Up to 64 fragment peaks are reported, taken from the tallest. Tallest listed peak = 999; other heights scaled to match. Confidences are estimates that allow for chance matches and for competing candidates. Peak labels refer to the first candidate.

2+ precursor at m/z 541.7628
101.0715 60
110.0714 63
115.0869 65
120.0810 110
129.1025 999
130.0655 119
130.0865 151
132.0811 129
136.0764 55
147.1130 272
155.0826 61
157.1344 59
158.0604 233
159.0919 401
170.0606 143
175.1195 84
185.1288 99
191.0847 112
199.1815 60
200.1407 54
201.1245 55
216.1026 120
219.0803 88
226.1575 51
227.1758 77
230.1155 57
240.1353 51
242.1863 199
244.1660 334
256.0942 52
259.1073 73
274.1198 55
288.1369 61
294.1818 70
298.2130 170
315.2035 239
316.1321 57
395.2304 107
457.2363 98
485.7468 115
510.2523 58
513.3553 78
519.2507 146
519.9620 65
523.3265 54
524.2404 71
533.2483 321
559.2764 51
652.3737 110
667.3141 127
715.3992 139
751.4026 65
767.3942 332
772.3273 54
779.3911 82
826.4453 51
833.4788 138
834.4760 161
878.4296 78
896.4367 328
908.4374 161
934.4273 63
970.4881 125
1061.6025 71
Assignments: 147.11 = y1, 294.18 = y2, 395.23 = y3, 523.33 = y4, 652.37 = y5, 767.39 = y6, 896.44 = y7, 316.13 = b2, 129.10 = y1-H2O, 130.09 = y1-NH3, 878.43 = y7-H2O, 772.33 = b6-NH3, 288.14 = a2, 533.25 = parent-NH3++, 120.08 = Imm-F, 159.09 = Imm-W
Peptide: WEDEKTFK
Confidence: very strong
Modifications: none | Backbone bonds with an ion: 7 of 7 | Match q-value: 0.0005 | Protein: Valine--tRNA ligase (valS, Q6LZP0) | Residues: 19-26 | Taxon: Methanococcus maripaludis | Neutral mass: 1081.511 Da

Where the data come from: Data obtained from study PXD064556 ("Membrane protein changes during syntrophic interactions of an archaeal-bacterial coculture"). The study covers Nitratidesulfovibrio vulgaris str. Hildenborough and Methanococcus maripaludis S2. Recorded for this sample: treatment: monoculture; material: whole cells; medium: CCMA medium, anaerobic, 37 °C; time: stationary phase. Protease for the digest: trypsin. Instrument: Orbitrap Exploris 480 (fragmentation by HCD).